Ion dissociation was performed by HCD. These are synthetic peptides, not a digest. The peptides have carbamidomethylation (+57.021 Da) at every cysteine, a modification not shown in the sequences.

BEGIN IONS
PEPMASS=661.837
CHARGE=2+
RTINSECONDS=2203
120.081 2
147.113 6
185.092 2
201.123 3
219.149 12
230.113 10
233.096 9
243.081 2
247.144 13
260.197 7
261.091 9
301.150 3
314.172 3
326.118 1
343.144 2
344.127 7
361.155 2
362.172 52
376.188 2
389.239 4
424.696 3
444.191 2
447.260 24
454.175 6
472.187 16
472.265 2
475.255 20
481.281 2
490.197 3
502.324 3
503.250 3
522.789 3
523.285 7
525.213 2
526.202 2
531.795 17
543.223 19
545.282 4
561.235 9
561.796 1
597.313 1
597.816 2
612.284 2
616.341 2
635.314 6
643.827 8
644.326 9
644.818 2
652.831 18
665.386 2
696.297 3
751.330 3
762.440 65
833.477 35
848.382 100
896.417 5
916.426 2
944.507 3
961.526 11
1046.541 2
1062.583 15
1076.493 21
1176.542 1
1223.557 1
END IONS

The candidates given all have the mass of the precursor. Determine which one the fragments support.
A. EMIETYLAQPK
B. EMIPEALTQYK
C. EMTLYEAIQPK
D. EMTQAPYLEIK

EMTQAPYLEIK, option D.

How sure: near certain
Fragment assignments:
mz,ion
762.440,y6
833.477,y7
543.223,b5-H2O
652.831,prec-H2O++
531.795,y9++
472.187,b4-H2O
1062.583,y9
230.113,int(TQ)
561.235,b5
233.096,a2
261.091,b2
260.197,y2
344.127,b3-H2O
523.285,y9-NH3++
147.113,y1
389.239,y3
503.250,int(PYLE)
490.197,b4
522.789,y9-H2O++
944.507,y8-NH3
502.324,y4
301.150,int(TQA)
361.155,int(MTQ)
343.144,int(MTQ-H2O)
243.081,b2-H2O
472.265,y8-H2O++
597.816,y10++ isotope
665.386,y5
916.426,b8-H2O
597.313,y10++
Likely interfering peptide: VFDIPSDECIK [z=2] - b2 247.144, b3 362.172, b4 475.255, y6 751.330, y7 848.382, y9 1076.493, y10 1223.557